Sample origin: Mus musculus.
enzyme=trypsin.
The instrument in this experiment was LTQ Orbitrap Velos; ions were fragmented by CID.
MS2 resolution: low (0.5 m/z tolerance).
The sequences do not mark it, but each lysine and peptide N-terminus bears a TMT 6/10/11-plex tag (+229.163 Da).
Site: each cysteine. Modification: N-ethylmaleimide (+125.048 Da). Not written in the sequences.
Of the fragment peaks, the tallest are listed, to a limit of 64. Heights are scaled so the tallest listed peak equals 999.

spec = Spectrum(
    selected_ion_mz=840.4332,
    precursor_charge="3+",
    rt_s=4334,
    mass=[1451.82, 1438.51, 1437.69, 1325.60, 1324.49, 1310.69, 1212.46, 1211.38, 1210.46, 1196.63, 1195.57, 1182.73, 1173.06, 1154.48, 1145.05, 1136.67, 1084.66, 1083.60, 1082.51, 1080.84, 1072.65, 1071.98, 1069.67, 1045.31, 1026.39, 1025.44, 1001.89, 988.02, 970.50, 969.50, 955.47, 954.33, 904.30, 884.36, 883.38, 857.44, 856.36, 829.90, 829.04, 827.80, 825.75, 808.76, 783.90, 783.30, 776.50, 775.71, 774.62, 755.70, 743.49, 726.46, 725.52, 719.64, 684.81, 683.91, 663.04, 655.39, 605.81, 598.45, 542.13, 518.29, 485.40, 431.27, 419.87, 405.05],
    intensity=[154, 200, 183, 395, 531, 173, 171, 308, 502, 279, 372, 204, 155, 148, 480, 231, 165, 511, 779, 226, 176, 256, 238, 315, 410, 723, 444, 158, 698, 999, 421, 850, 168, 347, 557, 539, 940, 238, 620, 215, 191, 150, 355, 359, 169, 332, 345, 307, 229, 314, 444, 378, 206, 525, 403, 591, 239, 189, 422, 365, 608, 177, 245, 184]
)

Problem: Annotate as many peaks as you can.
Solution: y4 = 431.27, y5 = 518.29, y6 = 655.39, y7 = 883.38, y8 = 954.33, y9 = 1025.44, y11 = 1210.46, y11 2+ = 605.81, y12 = 1324.49, y12 2+ = 663.04, y13 = 1437.69, y13 2+ = 719.64, y18 2+ = 988.02, b5 = 856.36, b6 = 969.50, b7 = 1082.51, b8 = 1195.57, b8 2+ = 598.45, b10 2+ = 683.91, b12 2+ = 783.30, b15 2+ = 1001.89, b16 2+ = 1045.31, b17 2+ = 1080.84, b18 2+ = 1145.05, b19 2+ = 1173.06, b17-NH3 2+ or b17-H2O 2+ = 1071.98, b5 iso1 = 857.44, y7 iso1 = 884.36, y8 iso1 = 955.47, b6 iso1 = 970.50, y9 iso1 = 1026.39, b7 iso1 = 1083.60, b8 iso1 = 1196.63, y11 iso1 = 1211.38, y12 iso1 = 1325.60, y13 iso1 = 1438.51

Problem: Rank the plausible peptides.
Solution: CSPTLLLLNGQAACHSAQGR
Chance of being right: 99%

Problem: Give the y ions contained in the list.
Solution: y4, y5, y6, y7, y8, y9, y11, y12, y13 and y18.

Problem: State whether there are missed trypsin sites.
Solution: Zero missed sites.

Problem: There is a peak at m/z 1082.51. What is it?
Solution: m/z 1082.51 is due to b7, that is, the first 7 residues (CSPTLLL), charge 1+.